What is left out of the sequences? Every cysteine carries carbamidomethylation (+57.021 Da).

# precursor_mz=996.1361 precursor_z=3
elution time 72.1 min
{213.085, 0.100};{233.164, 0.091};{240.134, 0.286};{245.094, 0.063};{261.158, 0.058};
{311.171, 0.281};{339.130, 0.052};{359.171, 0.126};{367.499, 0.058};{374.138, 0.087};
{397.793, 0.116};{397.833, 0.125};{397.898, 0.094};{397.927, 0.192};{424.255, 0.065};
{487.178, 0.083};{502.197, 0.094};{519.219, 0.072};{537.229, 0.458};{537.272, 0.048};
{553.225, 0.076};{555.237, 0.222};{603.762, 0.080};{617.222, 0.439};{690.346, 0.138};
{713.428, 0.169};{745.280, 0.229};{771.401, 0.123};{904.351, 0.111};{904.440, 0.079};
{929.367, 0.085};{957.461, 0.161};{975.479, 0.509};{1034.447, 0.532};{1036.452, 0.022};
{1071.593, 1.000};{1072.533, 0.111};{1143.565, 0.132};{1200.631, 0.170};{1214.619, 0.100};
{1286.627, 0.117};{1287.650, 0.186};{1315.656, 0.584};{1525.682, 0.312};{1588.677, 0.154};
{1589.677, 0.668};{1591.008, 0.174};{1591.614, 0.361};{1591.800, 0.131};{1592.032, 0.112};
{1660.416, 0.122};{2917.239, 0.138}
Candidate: LFEATQVDAPAAAIPDSGPTPM[+15.9949]EQDQSAL
Confidence: probable
Not ruled out: none close
Elemental formula: C128H200N32O48S
Explained intensity: 35%
Backbone bonds with an ion: 8 of 28
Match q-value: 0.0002
Protein: Proteasome subunit alpha type (A0A5K4F0M9)
Protein positions: 235-263
Protein's organism: Schistosoma mansoni
Order not shown by the fragments: L1-F2, E3-Q6, V7-D8, A12-I14, P15-T20, P21-L29
Matched peaks: 233.164: a2, 240.134: internal APA, 261.158: b2, 311.171: internal APAA, 374.138: internal PM[+15.9949]E, 424.255: internal PAAAI, 502.197: internal PM[+15.9949]EQ, 617.222: internal PM[+15.9949]EQD, 690.346: b6, 745.280: internal PM[+15.9949]EQDQ, 771.401: b7-H2O, 904.440: b8, 957.461: b9-H2O, 975.479: b9, 1034.447: y9, 1072.533: b10, 1143.565: b11, 1588.677: y15
Probable co-eluting peptide: GYPFNVDEPNFPLTNLR (2+, m/z 996.99): 713.428: y6, 1071.593: y9, 1200.631: y10, 1315.656: y11

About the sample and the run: The analysed material came from Schistosoma mansoni. Experimental condition: material: esophageal fragment of adult worm; time: adult, 45 days after mouse infection. Proteins were cut into peptides with trypsin. Note that the instrument was Q Exactive HF.